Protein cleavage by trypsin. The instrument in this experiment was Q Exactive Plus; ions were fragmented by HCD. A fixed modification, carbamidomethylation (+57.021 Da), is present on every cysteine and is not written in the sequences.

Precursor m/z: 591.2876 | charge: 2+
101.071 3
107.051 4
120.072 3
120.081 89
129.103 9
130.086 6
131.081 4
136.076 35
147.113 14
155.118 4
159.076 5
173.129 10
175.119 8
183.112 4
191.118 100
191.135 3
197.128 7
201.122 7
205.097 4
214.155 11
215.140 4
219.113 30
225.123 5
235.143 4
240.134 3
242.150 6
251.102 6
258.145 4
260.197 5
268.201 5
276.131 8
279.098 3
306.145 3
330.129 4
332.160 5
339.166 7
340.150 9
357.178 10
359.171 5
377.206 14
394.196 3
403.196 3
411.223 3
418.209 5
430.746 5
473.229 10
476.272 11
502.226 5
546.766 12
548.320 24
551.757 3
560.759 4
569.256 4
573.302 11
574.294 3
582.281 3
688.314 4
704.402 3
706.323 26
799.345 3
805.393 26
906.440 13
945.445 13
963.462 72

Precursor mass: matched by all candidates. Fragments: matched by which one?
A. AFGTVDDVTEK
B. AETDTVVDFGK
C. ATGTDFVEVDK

Chosen: A (AFGTVDDVTEK).

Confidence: very strong, 99%
Fragment matches: y1 +K at 147.113; y3 +TE at 377.206; y4 +V at 476.272; y6 +DD at 706.323; y7 +V at 805.393; y7++ at 403.196; y8 +T at 906.440; y9 +G at 963.462; b2 +AF at 219.113; b3 +G at 276.131; y1-H2O at 129.103; y1-NH3 at 130.086; y2-H2O at 258.145; y6-H2O at 688.314; y7-H2O++ at 394.196; y9-H2O at 945.445; y9-H2O++ at 473.229; y10-H2O++ at 546.766; b4-H2O at 359.171; a2 at 191.118; parent-H2O++ at 582.281; internal-GT-CO at 131.081; internal-GT at 159.076; internal-TV-CO at 173.129; internal-TV-H2O at 183.112; internal-TV at 201.122; internal-FG at 205.097; internal-FGT at 306.145; internal-VDD at 330.129; immonium F at 120.081